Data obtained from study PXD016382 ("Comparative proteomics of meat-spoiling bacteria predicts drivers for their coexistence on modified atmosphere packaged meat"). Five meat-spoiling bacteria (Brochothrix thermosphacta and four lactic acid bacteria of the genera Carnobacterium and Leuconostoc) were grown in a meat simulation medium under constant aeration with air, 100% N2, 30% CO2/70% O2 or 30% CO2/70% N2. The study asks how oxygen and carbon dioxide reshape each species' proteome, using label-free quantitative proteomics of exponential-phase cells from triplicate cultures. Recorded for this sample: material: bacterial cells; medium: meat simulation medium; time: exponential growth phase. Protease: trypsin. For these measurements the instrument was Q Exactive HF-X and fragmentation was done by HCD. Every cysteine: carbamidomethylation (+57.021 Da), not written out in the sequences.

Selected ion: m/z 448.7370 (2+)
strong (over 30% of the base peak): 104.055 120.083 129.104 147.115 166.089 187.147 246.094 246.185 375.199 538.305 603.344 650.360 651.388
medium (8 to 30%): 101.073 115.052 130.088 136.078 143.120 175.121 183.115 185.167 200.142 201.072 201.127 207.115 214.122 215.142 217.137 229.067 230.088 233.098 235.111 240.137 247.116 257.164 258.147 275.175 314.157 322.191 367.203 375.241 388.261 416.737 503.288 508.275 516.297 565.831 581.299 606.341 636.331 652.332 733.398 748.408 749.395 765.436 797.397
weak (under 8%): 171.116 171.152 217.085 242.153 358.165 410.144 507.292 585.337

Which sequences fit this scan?
VM[Oxidation]FDLQK
ID confidence: 99%

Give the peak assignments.
Imm-Q (101.07), Imm-M (104.06), Imm-F (120.08), y1-H2O (129.10), y1-NH3 (130.09), y1 (147.12), b2-CH4SO (183.12), b2 (247.12), y2-H2O (257.16), y2-NH3 (258.15), y2 (275.18), y3 (388.26), internal M[Oxidation]FD (410.14), prec-CH4SO^2 (416.74), y4 (503.29), y5 (650.36), y6-CH4SO (733.40), y6 (797.40)

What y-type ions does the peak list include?
y1, y2, y3, y4, y5 and y6.

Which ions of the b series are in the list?
b2.

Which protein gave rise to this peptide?
Endoribonuclease YbeY (ybeY, A0AAW9JR40, Carnobacterium maltaromaticum), residues 142 to 148.

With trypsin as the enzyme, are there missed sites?
Missed cleavages: none.